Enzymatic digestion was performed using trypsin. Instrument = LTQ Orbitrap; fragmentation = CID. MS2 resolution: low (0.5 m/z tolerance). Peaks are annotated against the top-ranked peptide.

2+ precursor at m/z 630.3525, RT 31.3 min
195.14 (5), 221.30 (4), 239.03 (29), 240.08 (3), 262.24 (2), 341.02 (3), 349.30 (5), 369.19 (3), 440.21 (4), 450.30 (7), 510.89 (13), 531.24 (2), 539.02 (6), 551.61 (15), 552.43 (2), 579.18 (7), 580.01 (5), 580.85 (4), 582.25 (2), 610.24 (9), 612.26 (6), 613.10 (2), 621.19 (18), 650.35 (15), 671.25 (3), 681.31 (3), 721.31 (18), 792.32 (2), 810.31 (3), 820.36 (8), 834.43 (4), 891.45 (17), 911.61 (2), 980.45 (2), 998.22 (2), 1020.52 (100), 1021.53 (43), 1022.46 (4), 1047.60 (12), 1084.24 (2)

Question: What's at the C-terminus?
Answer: Arginine (R).

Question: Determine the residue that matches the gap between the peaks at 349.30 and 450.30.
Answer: The gap amounts to 101.00; the matching residue is threonine (T) at residue mass 101.05.

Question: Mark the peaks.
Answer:
  195.14 b2-H2O+
  262.24 y2+
  349.30 y3+
  369.19 b4+
  440.21 b5+
  450.30 y4+
  579.18 y5+
  610.24 b7+
  621.19 p-H2O++
  650.35 y6+
  681.31 b8+
  721.31 y7+
  792.32 b9-H2O+
  810.31 b9+
  820.36 y8+
  891.45 y9+
  911.61 b10+
  980.45 b11-H2O+
  1047.60 y11+

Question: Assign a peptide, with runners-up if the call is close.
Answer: LVGVAVAAETSSR
Confidence: very high, 99%
Lower-ranked matches: nothing close

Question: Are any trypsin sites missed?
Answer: Count: 0.

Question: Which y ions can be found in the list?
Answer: y2, y3, y4, y5, y6, y7, y8, y9 and y11.

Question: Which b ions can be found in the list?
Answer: b4, b5, b7, b8, b9 and b10.